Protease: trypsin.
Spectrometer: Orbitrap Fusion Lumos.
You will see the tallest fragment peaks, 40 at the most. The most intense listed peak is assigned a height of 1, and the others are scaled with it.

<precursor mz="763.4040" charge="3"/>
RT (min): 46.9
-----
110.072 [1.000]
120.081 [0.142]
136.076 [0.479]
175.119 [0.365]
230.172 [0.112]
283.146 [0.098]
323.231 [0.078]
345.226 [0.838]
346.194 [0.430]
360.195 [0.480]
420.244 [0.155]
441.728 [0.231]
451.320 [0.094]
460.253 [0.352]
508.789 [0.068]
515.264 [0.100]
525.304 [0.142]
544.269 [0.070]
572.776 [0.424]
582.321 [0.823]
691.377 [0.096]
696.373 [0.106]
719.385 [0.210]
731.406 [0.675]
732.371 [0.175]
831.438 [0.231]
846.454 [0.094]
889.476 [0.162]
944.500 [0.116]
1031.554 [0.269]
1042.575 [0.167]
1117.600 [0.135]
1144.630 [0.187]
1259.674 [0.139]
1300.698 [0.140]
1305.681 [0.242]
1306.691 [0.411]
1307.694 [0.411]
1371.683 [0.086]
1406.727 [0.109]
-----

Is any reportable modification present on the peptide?
Yes, record a TMTpro tag on the N-terminus.

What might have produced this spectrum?
1. [TMTpro]-GYGHYFDLSLVNSNLER	fairly confident, 90%

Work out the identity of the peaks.
175.12  y1
732.37  y6
831.44  y7
944.50  y8
1031.55  y9
1144.63  y10
1259.67  y11
1406.73  y12
525.30  b2
582.32  b3
719.39  b4
360.20  b4^2+
441.73  b5^2+
515.26  b6^2+
572.78  b7^2+
110.07  immonium H
120.08  immonium F
136.08  immonium Y

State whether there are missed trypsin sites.
Zero.

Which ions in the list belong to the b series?
b2, b3, b4, b5, b6 and b7.

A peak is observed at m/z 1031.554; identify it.
m/z 1031.554 is due to y9, that is, the last 9 residues (SLVNSNLER), charge 1+.